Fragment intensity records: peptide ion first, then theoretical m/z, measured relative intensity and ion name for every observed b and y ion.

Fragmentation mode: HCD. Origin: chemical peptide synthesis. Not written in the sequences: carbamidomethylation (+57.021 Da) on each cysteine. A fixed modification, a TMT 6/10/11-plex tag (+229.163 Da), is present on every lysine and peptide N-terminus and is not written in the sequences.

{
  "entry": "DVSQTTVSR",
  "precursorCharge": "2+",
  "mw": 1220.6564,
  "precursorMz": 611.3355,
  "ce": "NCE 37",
  "moz": [175.119,262.151,345.197,361.219,444.266,462.267,531.298,563.315,659.356,691.373,760.404,778.405,861.452,877.474,960.520,1047.552],
  "i": [41,7,46,5,20,5,21,9,37,11,33,43,53,100,21,23],
  "ion": ["y1","y2","b1","y3","b2","y4","b3","y5","b4","y6","b5","y7","b6","y8","b7","b8"]
}

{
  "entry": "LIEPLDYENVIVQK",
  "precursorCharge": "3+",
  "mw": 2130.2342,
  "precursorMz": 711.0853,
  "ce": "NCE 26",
  "moz": [302.205,343.254,358.747,376.276,408.281,456.338,504.334,585.381,603.403,716.487,795.518,815.555,910.545,929.598,1073.608,1202.651,1316.694,1415.762,1528.846],
  "i": [9,2,4,38,2,4,80,35,100,96,23,9,58,9,24,17,17,14,2],
  "ion": ["y3^2","b1","y4^2","y1","y5^2","b2","y2","b3","y3","y4","b5","y5","b6","y6","b7","b8","b9","b10","b11"]
}

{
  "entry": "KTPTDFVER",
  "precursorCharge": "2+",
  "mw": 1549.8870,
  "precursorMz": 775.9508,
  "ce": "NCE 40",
  "moz": [175.119,304.162,403.230,501.305,550.298,574.839,587.428,624.374,665.325,688.476,688.895,863.426,886.576,964.473,1001.603,1148.672,1247.740,1376.783],
  "i": [78,6,6,83,100,24,31,11,4,9,9,17,2,9,36,8,5,14],
  "ion": ["y1","y2","y3","b5^2","y4","b6^2","b1","b7^2","y5","b2","b8^2","y7","b4","y8","b5","b6","b7","b8"]
}

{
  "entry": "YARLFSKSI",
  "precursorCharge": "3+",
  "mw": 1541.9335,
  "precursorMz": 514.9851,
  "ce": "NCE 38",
  "moz": [132.102,219.134,310.690,393.234,464.271,575.861,576.392,663.424,810.492,923.576],
  "i": [20,40,80,40,40,40,60,100,60,20],
  "ion": ["y1","y2","b3^2","b1","b2","y8^2","y3","y4","y5","y6"]
}

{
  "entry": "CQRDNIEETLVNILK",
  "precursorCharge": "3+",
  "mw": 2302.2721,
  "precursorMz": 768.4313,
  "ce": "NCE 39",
  "moz": [337.684,376.276,390.201,395.197,452.219,464.823,489.360,518.259,573.282,602.444,637.803,688.327,716.487,744.869,789.388,794.404,815.555,851.425,928.639,1145.557,1274.600,1375.647,1488.731,1701.843],
  "i": [6,100,7,23,15,3,85,5,33,28,59,65,55,37,6,16,24,23,5,9,11,9,5,4],
  "ion": ["b3^2","y1","b1","b4^2","b5^2","y6^2","y2","b2","b7^2","y3","b8^2","b9^2","y4","b10^2","b4","b11^2","y5","b12^2","y6","b7","b8","b9","b10","b12"]
}

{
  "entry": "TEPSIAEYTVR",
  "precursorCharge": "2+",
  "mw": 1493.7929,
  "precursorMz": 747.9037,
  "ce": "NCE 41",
  "moz": [175.119,274.187,331.218,375.235,460.260,538.298,557.313,644.345,667.341,738.378,757.429,828.466,851.462,938.494,957.509,1035.547,1120.572,1164.589,1221.620,1320.688],
  "i": [100,15,58,10,70,46,6,54,4,12,40,35,9,6,40,65,8,10,3,9],
  "ion": ["y1","y2","b1","y3","b2","y4","b3","b4","y5","y6","b5","b6","y7","y8","b7","y9","b8","y10","b9","b10"]
}

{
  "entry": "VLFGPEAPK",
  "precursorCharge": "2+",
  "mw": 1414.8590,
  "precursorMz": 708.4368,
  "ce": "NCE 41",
  "moz": [329.239,376.276,442.323,473.328,544.366,589.391,646.413,673.408,743.465,770.461,827.482,872.508,943.545,974.551,1087.635],
  "i": [79,18,55,100,24,25,20,3,1,15,20,18,9,9,7],
  "ion": ["b1","y1","b2","y2","y3","b3","b4","y4","b5","y5","y6","b6","b7","y7","y8"]
}